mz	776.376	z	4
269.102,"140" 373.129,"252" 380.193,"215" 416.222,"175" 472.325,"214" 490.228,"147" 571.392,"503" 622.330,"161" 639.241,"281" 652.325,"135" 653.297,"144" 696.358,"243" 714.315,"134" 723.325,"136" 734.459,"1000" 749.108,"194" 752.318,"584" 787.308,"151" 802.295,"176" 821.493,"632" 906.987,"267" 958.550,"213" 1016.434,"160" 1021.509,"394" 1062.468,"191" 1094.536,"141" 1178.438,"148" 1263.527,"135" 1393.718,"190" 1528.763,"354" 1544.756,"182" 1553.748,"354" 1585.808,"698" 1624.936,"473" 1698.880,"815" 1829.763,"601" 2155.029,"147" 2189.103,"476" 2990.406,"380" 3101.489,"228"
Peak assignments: 472.325 y4, 571.392 y5, 734.459 y6, 821.493 y7, 958.550 y8, 696.358 y12²⁺, 1528.763 y13, 1585.808 y14, 1698.880 y15, 1094.536 y19²⁺, 380.193 b3, 752.318 b6, 1062.468 b8, 622.330 y11-NH3²⁺, 490.228 internal FDNL
Peptide matches:
  IHENEEYFDNLIGHMTSNHSYVLALR	99%
Mods: none
Formula: C137H204N38O43S
Monoisotopic mass: 3101.4665 Da
Bond coverage: 13 of 25
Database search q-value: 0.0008
Protein match: Thioredoxin domain-containing protein 3 (Nme8, Q715T0)
Observed mass: 3101.475 Da
Residues whose order the peaks leave open: I1-E3, N4-E6, D9-L11, M15-N18, L23-R26

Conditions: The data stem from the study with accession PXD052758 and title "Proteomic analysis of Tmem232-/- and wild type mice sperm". Sample: Mus musculus. Sample conditions: material: sperm from caudal epididymis; time: 8 weeks old; multiplexed genotypes: Tmem232 knockout and wild type. The proteins underwent trypsin digestion. What were the spectra measured on? timsTOF Pro. The software merged each recognised isotope cluster into one peak at charge 1.